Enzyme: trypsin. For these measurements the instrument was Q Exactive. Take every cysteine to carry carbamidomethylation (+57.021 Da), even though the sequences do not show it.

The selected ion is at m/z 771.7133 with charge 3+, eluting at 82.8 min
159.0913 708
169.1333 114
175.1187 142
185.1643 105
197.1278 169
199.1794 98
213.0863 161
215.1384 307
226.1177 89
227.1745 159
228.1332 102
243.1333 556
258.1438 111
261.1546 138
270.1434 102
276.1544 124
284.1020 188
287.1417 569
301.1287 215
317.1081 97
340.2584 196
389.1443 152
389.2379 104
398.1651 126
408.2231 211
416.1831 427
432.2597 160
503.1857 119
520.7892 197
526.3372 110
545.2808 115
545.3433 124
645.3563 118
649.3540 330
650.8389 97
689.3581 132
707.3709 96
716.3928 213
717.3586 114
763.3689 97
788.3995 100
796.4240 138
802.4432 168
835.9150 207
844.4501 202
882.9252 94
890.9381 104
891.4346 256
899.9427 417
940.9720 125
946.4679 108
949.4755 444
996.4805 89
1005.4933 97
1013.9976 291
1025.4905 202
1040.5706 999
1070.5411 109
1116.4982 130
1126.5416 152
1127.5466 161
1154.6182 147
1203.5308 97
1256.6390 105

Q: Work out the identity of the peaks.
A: 261.15 is y(2) +NK, 408.22 is y(3) +F, 545.28 is y(4) +H, 717.36 is y(6) +AT, 788.40 is y(7) +A, 946.47 is y(9) +GT, 1256.64 is y(13), 835.92 is y(16) 2+ +EER, 899.94 is y(17) 2+ +Q, 949.48 is y(18) 2+ +V, 1014.00 is y(19) 2+ +E, 1070.54 is y(20) 2+ +L, 287.14 is b(2) +(ac)-ML, 416.18 is b(3) +E, 763.37 is b(14) 2+, 890.94 is y(17)-H2O 2+, 891.43 is y(17)-NH3 2+, 940.97 is y(18)-NH3 2+, 1005.49 is y(19)-NH3 2+

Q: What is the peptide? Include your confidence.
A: (ac)-MLEVQEERPAAAGTAATHFNK (high, 99%)
Probably co-isolated: SDWNPVQAEQQLK (2+), giving 389.14 is b(3), 503.19 is b(4), 645.36 is y(5), 716.39 is y(6), 844.45 is y(7), 1040.57 is y(9), 1154.62 is y(10)